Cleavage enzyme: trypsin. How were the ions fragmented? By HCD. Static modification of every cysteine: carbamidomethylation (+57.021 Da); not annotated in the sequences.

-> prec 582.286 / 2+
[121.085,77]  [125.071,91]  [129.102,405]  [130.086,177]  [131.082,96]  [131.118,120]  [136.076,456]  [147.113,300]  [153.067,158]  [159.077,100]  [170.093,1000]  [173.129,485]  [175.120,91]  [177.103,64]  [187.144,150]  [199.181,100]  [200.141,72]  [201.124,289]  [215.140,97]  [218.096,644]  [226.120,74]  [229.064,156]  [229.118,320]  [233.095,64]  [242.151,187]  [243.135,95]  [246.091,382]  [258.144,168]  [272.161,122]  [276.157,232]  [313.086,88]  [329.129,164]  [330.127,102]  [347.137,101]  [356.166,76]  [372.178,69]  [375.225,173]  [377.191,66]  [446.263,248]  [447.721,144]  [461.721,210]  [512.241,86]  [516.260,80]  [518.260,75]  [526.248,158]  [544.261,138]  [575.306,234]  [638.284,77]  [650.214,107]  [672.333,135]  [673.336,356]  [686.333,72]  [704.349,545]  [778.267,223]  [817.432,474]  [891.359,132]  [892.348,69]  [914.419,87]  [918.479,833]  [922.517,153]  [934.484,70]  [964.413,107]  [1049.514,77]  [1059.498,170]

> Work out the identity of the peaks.
| m/z | ion |
|---|---|
| 129.102 | y1-H2O+ |
| 130.086 | y1-NH3+ |
| 147.113 | y1+ |
| 218.096 | a2+ |
| 229.064 | b2-NH3+ |
| 246.091 | b2+ |
| 258.144 | y2-H2O+ |
| 276.157 | y2+ |
| 329.129 | b3-H2O+ |
| 347.137 | b3+ |
| 372.178 | internal-LEE |
| 375.225 | y3+ |
| 446.263 | y4+ |
| 516.260 | y9-H2O++ |
| 575.306 | y5+ |
| 686.333 | y6-H2O+ |
| 704.349 | y6+ |
| 817.432 | y7+ |
| 918.479 | y8+ |
| 1049.514 | y9+ |

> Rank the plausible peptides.
NMTLEEAVEK, 99%